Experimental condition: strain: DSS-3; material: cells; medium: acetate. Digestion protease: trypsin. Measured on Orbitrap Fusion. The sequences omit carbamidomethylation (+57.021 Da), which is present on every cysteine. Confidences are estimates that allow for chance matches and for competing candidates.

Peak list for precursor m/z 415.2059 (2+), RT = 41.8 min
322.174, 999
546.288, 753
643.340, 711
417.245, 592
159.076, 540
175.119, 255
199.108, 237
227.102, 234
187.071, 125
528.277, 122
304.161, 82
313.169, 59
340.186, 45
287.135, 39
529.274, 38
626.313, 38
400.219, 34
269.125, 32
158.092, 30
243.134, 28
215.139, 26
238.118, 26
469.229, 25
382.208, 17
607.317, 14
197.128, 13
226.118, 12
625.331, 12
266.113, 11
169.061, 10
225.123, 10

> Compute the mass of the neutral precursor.
Applying (m/z − 1.00728) × 2 yields 828.397 Da.

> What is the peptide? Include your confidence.
  DAPELER, 99%

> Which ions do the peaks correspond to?
322.174	y5(2+)
546.288	y4
643.340	y5
417.245	y3
159.076	a2
175.119	y1
199.108	int PE-CO
227.102	int PE
187.071	b2
528.277	y4-H2O
304.161	y2
313.169	y5-H2O(2+)
340.186	int PEL
287.135	y2-NH3
626.313	y5-NH3
400.219	y3-NH3
158.092	y1-NH3
243.134	int EL
215.139	int EL-CO
469.229	int PELE
625.331	y5-H2O
266.113	b3-H2O
169.061	b2-H2O
225.123	int EL-H2O

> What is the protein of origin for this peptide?
Rhodanese-like domain protein (SPO2945, Q5LPA3, Ruegeria pomeroyi), residues 39 to 45.

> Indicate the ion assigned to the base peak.
The ion y5(2+) gives the peak at m/z 322.174; it corresponds to the last 5 residues (PELER), charge 2+.

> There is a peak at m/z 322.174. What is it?
The ion at m/z 322.174 is y5(2+), corresponding to the last 5 residues (PELER), charge 2+.